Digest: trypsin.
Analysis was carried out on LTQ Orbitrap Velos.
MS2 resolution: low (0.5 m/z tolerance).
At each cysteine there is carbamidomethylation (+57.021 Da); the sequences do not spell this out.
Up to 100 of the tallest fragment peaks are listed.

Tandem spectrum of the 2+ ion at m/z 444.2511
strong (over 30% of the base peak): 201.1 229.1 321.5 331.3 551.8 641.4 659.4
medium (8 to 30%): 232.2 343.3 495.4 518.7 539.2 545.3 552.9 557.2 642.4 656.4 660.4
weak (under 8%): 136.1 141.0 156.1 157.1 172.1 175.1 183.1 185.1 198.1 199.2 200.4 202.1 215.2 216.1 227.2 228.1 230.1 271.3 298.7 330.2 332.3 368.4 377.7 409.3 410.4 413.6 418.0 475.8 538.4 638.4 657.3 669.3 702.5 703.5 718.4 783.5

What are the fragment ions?
y1+ = 175.1, y2+ = 232.2, y3+ = 331.3, y5+ = 545.3, y6+ = 659.4, y6++ = 330.2, b2+ = 229.1, b3+ = 343.3, b6+ = 656.4, y2-NH3+ = 215.2, b5-H2O+ = 539.2, b6-H2O+ = 638.4, a2+ = 201.1, b6+ iso1 = 657.3, y6+ iso1 = 660.4

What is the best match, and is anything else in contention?
DINTLVGR (98%)

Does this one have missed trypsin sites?
There are none.

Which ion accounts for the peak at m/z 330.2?
m/z 330.2 is labelled y6++, which refers to the last 6 residues (NTLVGR), charge 2+.

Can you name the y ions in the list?
y1, y2, y3, y5 and y6.

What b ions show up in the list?
b2, b3 and b6.